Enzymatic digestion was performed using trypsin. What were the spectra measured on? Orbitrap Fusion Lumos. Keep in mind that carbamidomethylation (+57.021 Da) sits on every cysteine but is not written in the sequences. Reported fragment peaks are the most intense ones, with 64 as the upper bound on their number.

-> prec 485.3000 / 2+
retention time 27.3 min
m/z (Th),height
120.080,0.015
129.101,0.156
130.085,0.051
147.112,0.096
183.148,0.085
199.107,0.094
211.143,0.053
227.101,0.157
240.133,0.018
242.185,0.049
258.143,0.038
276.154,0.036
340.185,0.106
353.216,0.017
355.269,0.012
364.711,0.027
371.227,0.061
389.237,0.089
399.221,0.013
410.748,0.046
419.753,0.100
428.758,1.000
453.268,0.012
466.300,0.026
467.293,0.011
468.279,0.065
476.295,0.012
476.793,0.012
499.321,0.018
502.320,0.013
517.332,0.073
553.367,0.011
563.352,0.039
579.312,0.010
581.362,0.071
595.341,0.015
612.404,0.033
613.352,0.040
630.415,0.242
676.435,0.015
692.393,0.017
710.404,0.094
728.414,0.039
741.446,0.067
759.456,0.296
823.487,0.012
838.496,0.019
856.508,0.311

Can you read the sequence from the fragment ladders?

Precursor (2+) at m/z 485.3000: neutral mass 968.585 Da.

y fragments, read from the C-terminus, starting with one water and one proton (19.018):
y1 147.112: +128.094 = K
y2 276.154: +129.042 = E
y3 389.237: +113.083 = L/I
y4 517.332: +128.095 = K
y5 630.415: +113.083 = L/I
y6 759.456: +129.041 = E
y7 856.508: +97.052 = P
What remains between the final y ion and the whole peptide (MH+)? 113.08 = L/I

b ladder (N-terminus first), start = proton (1.007):
b2 211.143: +210.136 = a gap that may be L/I + P (this step gives no order)
b3 340.185: +129.042 = E
b4 453.268: +113.083 = L/I
b5 581.362: +128.094 = K
b7 823.487: +242.125 = a gap that may be E + L/I, or K + N (this step gives no order)
From the final b ion to the full peptide (MH+, water subtracted): 128.10 = K

The assignment is LPELKLEK, and calculation gives its mass as 968.591 Da. The ladders do not distinguish L from I.

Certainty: firm
Fragment matches:
ion	m/z
y1	147.11
y2	276.15
y3	389.24
y4	517.33
y5	630.42
y6	759.46
y7	856.51
y7++	428.76
b2	211.14
b3	340.19
b4	453.27
b5	581.36
b7	823.49
y1-H2O	129.10
y1-NH3	130.09
y2-H2O	258.14
y3-H2O	371.23
y4-H2O	499.32
y5-H2O	612.40
y6-H2O	741.45
y7-H2O	838.50
y7-H2O++	419.75
b5-H2O	563.35
b6-H2O	676.44
a2	183.15
a5	553.37
precursor-H2O++	476.30
int(PE-CO)	199.11
int(PE)	227.10
int(LK)	242.19
int(LKL)	355.27
int(PELK)	468.28
int(PELKLE)	710.40
precursor-H2O++ 13C	476.79